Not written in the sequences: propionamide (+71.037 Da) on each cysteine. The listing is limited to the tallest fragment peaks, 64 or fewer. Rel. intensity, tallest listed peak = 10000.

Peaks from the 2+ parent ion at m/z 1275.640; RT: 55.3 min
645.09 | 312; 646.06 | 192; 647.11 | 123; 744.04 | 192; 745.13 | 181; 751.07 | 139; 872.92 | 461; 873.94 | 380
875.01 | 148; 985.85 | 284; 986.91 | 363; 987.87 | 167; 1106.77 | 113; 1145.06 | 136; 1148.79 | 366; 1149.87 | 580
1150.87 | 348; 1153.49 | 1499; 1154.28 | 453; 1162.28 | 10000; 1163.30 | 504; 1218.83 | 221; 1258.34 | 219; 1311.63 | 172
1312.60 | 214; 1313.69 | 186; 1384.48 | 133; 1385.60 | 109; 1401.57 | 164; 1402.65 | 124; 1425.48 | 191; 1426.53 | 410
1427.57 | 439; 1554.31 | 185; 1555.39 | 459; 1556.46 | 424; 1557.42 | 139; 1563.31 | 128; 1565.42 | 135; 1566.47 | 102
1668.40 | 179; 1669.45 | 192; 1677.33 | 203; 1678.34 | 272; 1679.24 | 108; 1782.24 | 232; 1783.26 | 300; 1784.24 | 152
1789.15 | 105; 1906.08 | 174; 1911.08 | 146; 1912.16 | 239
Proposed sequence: NIPTVNENLENYYLEVNQLE(me)K (likely, 80%)
Measured neutral mass: 2549.265 Da
Peak assignments: 1149.87 y9 | 1150.87 y9 13C | 1153.49 y19-H2O++ | 1162.28 y19++ | 1218.83 y20++ | 1312.60 y10 | 1313.69 y10 13C | 1912.16 y15

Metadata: The sample analysed here came from Homo sapiens. Recorded for this sample: clinical group: normal disc. Digestion of the proteins employed trypsin. MS/MS on LTQ Orbitrap Velos, fragmentation by CID. Fragment tolerance: 0.5 m/z.